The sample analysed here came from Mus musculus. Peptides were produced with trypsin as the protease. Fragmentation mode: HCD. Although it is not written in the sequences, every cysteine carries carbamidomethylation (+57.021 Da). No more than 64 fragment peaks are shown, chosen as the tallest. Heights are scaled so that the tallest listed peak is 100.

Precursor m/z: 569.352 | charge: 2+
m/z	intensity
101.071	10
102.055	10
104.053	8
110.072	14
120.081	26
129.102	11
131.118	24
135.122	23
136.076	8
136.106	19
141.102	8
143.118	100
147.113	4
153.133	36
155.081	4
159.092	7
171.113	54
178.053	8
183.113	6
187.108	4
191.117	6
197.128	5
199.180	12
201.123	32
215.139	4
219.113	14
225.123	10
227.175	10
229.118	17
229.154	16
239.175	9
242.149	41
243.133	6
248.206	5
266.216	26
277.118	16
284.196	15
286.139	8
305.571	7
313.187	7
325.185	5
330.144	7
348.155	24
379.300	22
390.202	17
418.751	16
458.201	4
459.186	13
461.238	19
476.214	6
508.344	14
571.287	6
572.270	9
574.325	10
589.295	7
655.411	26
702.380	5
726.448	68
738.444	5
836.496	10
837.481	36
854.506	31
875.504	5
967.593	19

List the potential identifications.
1) GLLQAFELLK(+6.02) (99%)

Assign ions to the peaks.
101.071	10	imm Q
102.055	10	imm E
104.053	8	?
110.072	14	?
120.081	26	imm F
129.102	11	?
131.118	24	?
135.122	23	y1-H2O
136.076	8	?
136.106	19	y1-NH3
141.102	8	?
143.118	100	a2
147.113	4	?
153.133	36	y1
155.081	4	?
159.092	7	?
171.113	54	b2
178.053	8	?
183.113	6	?
187.108	4	?
191.117	6	int(AF-CO)
197.128	5	?
199.180	12	int(LL-CO)
201.123	32	?
215.139	4	int(EL-CO)
219.113	14	int(AF)
225.123	10	int(EL-H2O)
227.175	10	int(LL)
229.118	17	?
229.154	16	?
239.175	9	?
242.149	41	int(LQ)
243.133	6	int(EL)
248.206	5	y2-H2O
266.216	26	y2
277.118	16	int(FE)
284.196	15	b3
286.139	8	?
305.571	7	?
313.187	7	int(LQA)
325.185	5	?
330.144	7	int(AFE-H2O)
348.155	24	int(AFE)
379.300	22	y3
390.202	17	int(FEL)
418.751	16	y7-H2O++
458.201	4	?
459.186	13	?
461.238	19	int(AFEL)
476.214	6	int(QAFE)
508.344	14	y4
571.287	6	?
572.270	9	?
574.325	10	?
589.295	7	?
655.411	26	y5
702.380	5	?
726.448	68	y6
738.444	5	?
836.496	10	y7-H2O
837.481	36	y7-NH3
854.506	31	y7
875.504	5	?
967.593	19	y8

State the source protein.
Titin (Ttn, A2ASS6), residues 9493 to 9502.

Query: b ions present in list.
b2 and b3.